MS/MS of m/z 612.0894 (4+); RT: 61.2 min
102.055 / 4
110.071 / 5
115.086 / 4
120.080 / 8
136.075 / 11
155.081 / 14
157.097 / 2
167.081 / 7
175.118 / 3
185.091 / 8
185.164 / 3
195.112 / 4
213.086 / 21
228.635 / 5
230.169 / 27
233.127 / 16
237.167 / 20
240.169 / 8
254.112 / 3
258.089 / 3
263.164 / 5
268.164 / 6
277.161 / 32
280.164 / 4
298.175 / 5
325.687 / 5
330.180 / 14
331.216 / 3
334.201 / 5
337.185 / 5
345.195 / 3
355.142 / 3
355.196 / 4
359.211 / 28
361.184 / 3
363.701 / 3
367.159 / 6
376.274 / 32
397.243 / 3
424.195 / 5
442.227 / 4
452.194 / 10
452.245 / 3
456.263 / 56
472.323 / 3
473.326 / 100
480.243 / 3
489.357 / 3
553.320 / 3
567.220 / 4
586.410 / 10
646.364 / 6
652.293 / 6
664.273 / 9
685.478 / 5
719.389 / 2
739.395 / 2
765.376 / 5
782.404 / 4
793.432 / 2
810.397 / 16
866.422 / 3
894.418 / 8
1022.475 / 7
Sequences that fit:
1. [TMT6plex]-EPPPC[Carbamidomethyl]PDPGISSPSIVLPK[TMT6plex] [confident, 99%]
Mods: a TMT 6/10/11-plex tag on the N-terminus, carbamidomethylation on C5 and a TMT 6/10/11-plex tag on K19; Calculated mass: 2444.3391 Da; Mass error: -4.3 ppm; Intensity explained: 70%; Backbone bonds with an ion: 9 of 18; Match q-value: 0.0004; Taxon: Mus musculus; Neutral mass: 2444.328 Da; Residues the ladder does not order: P4-C5, P6-D7, P8-I15
Peak identities: {"102.055": "Imm-E", "155.081": "int. PG", "157.097": "int. SP-CO", "167.081": "int. SP-H2O", "185.091": "int. SP", "195.112": "int. PP", "213.086": "int. PD", "230.169": "cleaved tag", "237.167": "y2²⁺", "258.089": "int. PC[Carbamidomethyl]", "268.164": "int. PGI", "280.164": "int. PSI-H2O", "298.175": "int. PSI", "331.216": "a1", "355.142": "int. PPC[Carbamidomethyl]", "355.196": "int. PGIS", "359.211": "b1", "367.159": "int. PDPG", "376.274": "y1", "397.243": "int. PSIV", "442.227": "int. PGISS", "452.194": "int. PPPC[Carbamidomethyl]", "456.263": "b2", "473.326": "y2", "480.243": "int. PDPGI", "553.320": "b3", "567.220": "int. PPC[Carbamidomethyl]PD", "586.410": "y3", "664.273": "int. PPPC[Carbamidomethyl]PD", "685.478": "y4", "782.404": "a5", "810.397": "b5", "1022.475": "b7"}

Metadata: Organism: Mus musculus. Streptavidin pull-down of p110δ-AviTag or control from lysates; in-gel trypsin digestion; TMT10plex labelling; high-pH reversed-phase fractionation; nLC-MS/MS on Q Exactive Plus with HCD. The sample: material: CD4+ T cell blasts; extract: streptavidin affinity purification; mixed: p110δ-AviTag vs control pull-down, unstimulated vs TCR-stimulated. The peptides come from proteins digested with trypsin. Acquisition details: instrument Q Exactive Plus, fragmentation HCD.